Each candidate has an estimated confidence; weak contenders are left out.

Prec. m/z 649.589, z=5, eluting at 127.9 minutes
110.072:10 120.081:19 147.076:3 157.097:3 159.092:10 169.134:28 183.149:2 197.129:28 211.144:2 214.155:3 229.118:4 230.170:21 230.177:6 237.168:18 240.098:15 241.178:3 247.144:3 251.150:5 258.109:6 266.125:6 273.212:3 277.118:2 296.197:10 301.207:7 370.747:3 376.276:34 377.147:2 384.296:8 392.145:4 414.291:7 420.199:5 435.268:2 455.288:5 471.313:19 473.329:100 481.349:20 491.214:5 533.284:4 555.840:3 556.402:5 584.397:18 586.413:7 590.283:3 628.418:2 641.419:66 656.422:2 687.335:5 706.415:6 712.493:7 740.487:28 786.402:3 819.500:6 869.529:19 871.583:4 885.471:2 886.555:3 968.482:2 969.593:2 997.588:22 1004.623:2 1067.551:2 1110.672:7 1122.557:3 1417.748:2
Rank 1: [+229.1629]-ALGLGVEQLPVVFEDVVLHQATILPK[+229.1629], 99%
Modifications: a TMT 6/10/11-plex tag on the N-terminus and a TMT 6/10/11-plex tag on K26 | Theoretical neutral mass: 3242.9048 Da | Intensity explained: 82% | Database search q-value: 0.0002 | Precursor neutral mass: 3242.909 Da
Assigned peaks: 110.072 is immonium H, 120.081 is immonium F, 157.097 is int GV, 169.134 is int PV-CO, 183.149 is int LP-CO, 197.129 is int PV, 211.144 is int LP, 229.118 is int VE, 230.170 is whole tag, 237.168 is y2 2+, 240.098 is int EQ-H2O, 247.144 is int VF, 251.150 is int LH, 258.109 is int EQ, 266.125 is int HQ, 273.212 is a1, 277.118 is int FE, 296.197 is int PVV, 301.207 is b1, 376.276 is y1, 392.145 is int FED, 414.291 is b2, 471.313 is b3, 473.329 is y2, 491.214 is int VFED, 556.402 is a4, 584.397 is b4, 586.413 is y3, 641.419 is b5, 687.335 is int PVVFED, 712.493 is a6, 740.487 is b6, 869.529 is b7, 871.583 is y6, 969.593 is a8, 997.588 is b8, 1110.672 is b9

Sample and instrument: The sample analysed here came from Homo sapiens. Protease used: trypsin. The fragmentation method was HCD, and the measurements were made on Q Exactive HF.